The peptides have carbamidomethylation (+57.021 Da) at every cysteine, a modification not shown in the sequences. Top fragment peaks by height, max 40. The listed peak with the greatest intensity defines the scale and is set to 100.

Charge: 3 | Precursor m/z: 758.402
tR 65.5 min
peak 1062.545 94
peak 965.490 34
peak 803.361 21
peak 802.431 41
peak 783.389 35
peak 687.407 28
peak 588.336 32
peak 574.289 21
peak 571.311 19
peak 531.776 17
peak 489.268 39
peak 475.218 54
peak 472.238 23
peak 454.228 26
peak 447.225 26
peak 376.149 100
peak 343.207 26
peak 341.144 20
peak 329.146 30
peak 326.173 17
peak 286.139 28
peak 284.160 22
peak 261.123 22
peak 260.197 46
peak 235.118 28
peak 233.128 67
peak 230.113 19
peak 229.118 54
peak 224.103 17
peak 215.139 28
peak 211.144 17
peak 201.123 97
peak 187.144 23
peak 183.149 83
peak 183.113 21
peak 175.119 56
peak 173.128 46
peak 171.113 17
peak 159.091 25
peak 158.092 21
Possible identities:
* VEGATLETVTPIPYDVVNDLK	99%
Mods: none; Formula: C102H165N23O35; Matched intensity: 73%; Backbone bonds with an ion: 10 of 20; Neutral mass: 2272.184 Da
Peak assignments: 183.149: PI-CO internal; 187.144: TL-CO internal; 201.123: a2; 211.144: PI internal; 215.139: TL internal; 229.118: b2; 230.113: GAT internal; 233.128: PY-CO internal; 260.197: y2; 261.123: PY internal; 286.139: b3; 329.146: VND internal; 376.149: PYD internal; 472.238: y4-NH3; 475.218: PYDV internal; 489.268: y4; 531.776: y9++; 571.311: b6; 574.289: PYDVV internal; 588.336: y5; 687.407: y6; 783.389: b8-H2O; 802.431: y7; 965.490: y8; 1062.545: y9

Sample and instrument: Digestion was done with trypsin. Fragmentation type: HCD.